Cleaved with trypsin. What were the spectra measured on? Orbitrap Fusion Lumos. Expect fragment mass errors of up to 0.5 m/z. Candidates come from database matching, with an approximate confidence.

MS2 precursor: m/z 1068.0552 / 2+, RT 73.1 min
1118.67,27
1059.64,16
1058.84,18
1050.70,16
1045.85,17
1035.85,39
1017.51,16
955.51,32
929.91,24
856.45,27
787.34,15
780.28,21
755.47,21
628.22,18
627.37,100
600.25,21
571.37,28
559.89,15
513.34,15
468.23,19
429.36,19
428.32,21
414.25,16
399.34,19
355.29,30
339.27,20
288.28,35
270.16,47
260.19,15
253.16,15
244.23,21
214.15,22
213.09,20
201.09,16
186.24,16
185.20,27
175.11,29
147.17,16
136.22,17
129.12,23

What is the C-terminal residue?
R, that is, arginine.

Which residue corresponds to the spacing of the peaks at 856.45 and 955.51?
Subtraction gives 99.06, which matches the residue mass of valine (V) (99.07).

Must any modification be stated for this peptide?
Yes, specifically oxidation on M6.

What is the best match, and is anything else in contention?
IVGLEM[Oxidation]GADDYVTKPLELR [confident]

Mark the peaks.
175.11 -> y1+ | 185.20 -> a2+ | 213.09 -> b2+ | 253.16 -> b3-NH3+ | 270.16 -> b3+ | 288.28 -> y2+ | 355.29 -> a4+ | 513.34 -> y4-NH3+ | 559.89 -> y9++ | 627.37 -> y5+ | 628.22 -> y5+ 13C | 755.47 -> y6+ | 787.34 -> b8+ | 856.45 -> y7+ | 955.51 -> y8+ | 1017.51 -> b10+ | 1118.67 -> y9+

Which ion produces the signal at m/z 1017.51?
The identity of the m/z 1017.51 peak is b10+: the first 10 residues (IVGLEMGADD), charge 1+.